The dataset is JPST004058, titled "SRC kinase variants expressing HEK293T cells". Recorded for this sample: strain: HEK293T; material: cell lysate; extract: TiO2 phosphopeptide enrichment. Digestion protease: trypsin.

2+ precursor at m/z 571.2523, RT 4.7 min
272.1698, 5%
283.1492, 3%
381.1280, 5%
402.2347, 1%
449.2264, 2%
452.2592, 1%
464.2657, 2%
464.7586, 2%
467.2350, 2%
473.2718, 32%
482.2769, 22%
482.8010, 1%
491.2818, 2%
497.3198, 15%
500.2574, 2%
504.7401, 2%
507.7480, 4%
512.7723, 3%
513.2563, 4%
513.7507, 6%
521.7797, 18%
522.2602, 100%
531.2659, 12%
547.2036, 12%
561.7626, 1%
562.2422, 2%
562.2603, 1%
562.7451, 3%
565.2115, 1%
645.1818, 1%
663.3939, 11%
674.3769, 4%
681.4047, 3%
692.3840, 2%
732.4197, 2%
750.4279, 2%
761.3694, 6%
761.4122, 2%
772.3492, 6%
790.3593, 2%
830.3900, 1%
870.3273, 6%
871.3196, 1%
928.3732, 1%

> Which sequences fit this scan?
GRS[Phospho]PS[Phospho]PKPR
ID confidence: 0.99

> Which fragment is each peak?
p-H3PO4++ at 522.26, y4 at 497.32, b5-H3PO4 at 547.20, y6-H3PO4 at 663.39, y6 at 761.37, b7 at 870.33, b7-H3PO4 at 772.35, y2 at 272.17, b3 at 381.13, p-H2O++ iso1 at 562.75, b3-H3PO4 at 283.15, p-H2O++ at 562.24, b5 at 645.18, y7-H3PO4 at 830.39, y7 at 928.37

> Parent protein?
Serine/arginine repetitive matrix protein 2 (SRRM2, Q9UQ35), residues 1760 to 1768.

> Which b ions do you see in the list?
b3, b5 and b7.